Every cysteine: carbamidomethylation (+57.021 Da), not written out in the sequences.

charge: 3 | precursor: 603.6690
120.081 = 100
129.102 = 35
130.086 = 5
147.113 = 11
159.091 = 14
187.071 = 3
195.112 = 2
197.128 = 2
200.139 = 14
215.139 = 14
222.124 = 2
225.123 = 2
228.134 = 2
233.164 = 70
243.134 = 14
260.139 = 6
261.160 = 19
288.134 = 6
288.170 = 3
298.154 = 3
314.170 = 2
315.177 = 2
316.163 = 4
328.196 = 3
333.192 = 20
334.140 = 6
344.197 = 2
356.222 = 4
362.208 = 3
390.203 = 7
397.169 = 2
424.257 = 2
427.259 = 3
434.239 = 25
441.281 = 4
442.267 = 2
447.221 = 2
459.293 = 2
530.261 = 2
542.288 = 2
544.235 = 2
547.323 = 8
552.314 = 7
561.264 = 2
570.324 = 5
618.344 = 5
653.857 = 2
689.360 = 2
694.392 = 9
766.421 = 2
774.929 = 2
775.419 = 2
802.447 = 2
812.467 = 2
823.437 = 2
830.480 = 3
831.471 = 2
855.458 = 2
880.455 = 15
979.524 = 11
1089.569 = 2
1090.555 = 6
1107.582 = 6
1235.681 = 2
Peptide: FLELAKQVGEFITWK
Reliability: 99%
Modified residues: none; Chemical formula: C88H133N19O22; Calculated monoisotopic mass: 1807.9873 Da; Order not fixed by the main ion series: none
Annotation:
120.081 = 100 [imm. F]
129.102 = 35 [y1-H2O]
130.086 = 5 [y1-NH3]
147.113 = 11 [y1]
159.091 = 14 [imm. W]
187.071 = 3 [int GE]
195.112 = 2 [unknown]
197.128 = 2 [int IT-H2O]
200.139 = 14 [int AK]
215.139 = 14 [int IT]
222.124 = 2 [unknown]
225.123 = 2 [int LE-H2O]
228.134 = 2 [int QV]
233.164 = 70 [a2]
243.134 = 14 [int LE]
260.139 = 6 [int TW-CO]
261.160 = 19 [b2]
288.134 = 6 [int TW]
288.170 = 3 [unknown]
298.154 = 3 [unknown]
314.170 = 2 [int ELA]
315.177 = 2 [unknown]
316.163 = 4 [y2-NH3]
328.196 = 3 [int AKQ]
333.192 = 20 [y2]
334.140 = 6 [int GEF]
344.197 = 2 [unknown]
356.222 = 4 [unknown]
362.208 = 3 [a3]
390.203 = 7 [b3]
397.169 = 2 [unknown]
424.257 = 2 [unknown]
427.259 = 3 [unknown]
434.239 = 25 [y3]
441.281 = 4 [int LAKQ]
442.267 = 2 [int ELAK]
447.221 = 2 [int GEFI]
459.293 = 2 [unknown]
530.261 = 2 [unknown]
542.288 = 2 [unknown]
544.235 = 2 [unknown]
547.323 = 8 [y4]
552.314 = 7 [unknown]
561.264 = 2 [unknown]
570.324 = 5 [unknown]
618.344 = 5 [y10++]
653.857 = 2 [y11++]
689.360 = 2 [unknown]
694.392 = 9 [y5]
766.421 = 2 [unknown]
774.929 = 2 [y13++]
775.419 = 2 [unknown]
802.447 = 2 [unknown]
812.467 = 2 [b7-H2O]
823.437 = 2 [y6]
830.480 = 3 [b7]
831.471 = 2 [y14++]
855.458 = 2 [unknown]
880.455 = 15 [y7]
979.524 = 11 [y8]
1089.569 = 2 [y9-H2O]
1090.555 = 6 [y9-NH3]
1107.582 = 6 [y9]
1235.681 = 2 [y10]

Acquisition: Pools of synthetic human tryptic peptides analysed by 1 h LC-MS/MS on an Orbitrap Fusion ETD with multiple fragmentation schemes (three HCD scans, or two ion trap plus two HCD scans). Conditions of this sample: run type: standard. Peptides were fragmented with HCD. Source: synthetic peptides.